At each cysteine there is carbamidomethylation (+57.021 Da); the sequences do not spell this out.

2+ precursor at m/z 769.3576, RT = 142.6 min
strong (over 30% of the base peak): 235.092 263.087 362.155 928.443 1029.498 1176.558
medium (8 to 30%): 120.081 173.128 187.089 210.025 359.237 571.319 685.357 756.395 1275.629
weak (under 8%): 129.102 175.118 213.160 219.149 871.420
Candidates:
1) MMVFTGN[Deamidated]ANPDLAR | 99%
PTMs: deamidation on N7
Calculated monoisotopic mass: 1536.7065 Da
Matched intensity: 86%
Bonds covered: 10 of 13
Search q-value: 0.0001
Source protein: Ribose-phosphate pyrophosphokinase (prs, Q88PX6)
Position in protein: 4-17
Precursor neutral mass: 1536.701 Da
Order not shown by the fragments: P10-D11, L12-A13
What each peak is:
b2	263.087
y9	928.443
y11	1176.558
y10	1029.498
a2	235.092
b3	362.155
y7	756.395
y5	571.319
y3	359.237
y12	1275.629
immonium F	120.081
y6	685.357
y8	871.420
y1	175.118

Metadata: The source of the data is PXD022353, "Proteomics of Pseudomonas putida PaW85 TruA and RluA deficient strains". The sample was obtained from Pseudomonas putida KT2440. The sample: strain: PaW85 (KT2440 isogenic); material: whole cells; genotype: truA deletion; medium: M9 glucose + casamino acids; time: mid-log phase. Digestion was done with trypsin. MS instrument: LTQ Orbitrap XL.